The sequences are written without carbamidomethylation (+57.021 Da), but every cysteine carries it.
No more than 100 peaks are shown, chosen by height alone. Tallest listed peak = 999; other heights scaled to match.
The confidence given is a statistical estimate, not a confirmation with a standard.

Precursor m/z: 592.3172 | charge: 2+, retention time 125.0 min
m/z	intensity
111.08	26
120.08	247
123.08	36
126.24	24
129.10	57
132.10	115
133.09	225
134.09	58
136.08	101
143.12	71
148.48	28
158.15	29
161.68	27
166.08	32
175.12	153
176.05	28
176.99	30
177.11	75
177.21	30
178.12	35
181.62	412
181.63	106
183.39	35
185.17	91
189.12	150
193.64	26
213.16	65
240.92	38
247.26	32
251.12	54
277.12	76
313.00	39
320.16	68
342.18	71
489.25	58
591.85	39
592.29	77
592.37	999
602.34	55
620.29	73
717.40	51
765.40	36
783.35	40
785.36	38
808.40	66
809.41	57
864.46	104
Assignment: LVYPPFFMGL, probability 99%
Modifications: none; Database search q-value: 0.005; Protein's organism: Cricetulus griseus; Measured neutral mass: 1182.620 Da; Peptide ends: one end was not made by the enzyme; Residues whose order the peaks leave open: L1-V2, P4-F6
Identified fragments:
- y1, 132.10
- y2, 189.12
- y3, 320.16
- y7, 808.40
- b2, 213.16
- b6, 717.40
- b7, 864.46
- a2, 185.17
- int. PPF, 342.18
- int. PPFF, 489.25
- int. PPFFM, 620.29
- F immonium, 120.08
- Y immonium, 136.08
- y7 iso1, 809.41

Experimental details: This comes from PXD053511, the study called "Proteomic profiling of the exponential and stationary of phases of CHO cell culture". The analysed material came from Cricetulus griseus. Conditions of this sample: strain: CHO-K1GS (non-antibody producing); material: cell pellet; medium: CD FortiCHO with 4 mM L-glutamine; treatment: cycloheximide before harvest; dose: 100 µg/ml for 5 min; time: 96 h (exponential phase). Proteolytic enzyme: trypsin. Fragmentation by HCD; spectra measured on Orbitrap Eclipse.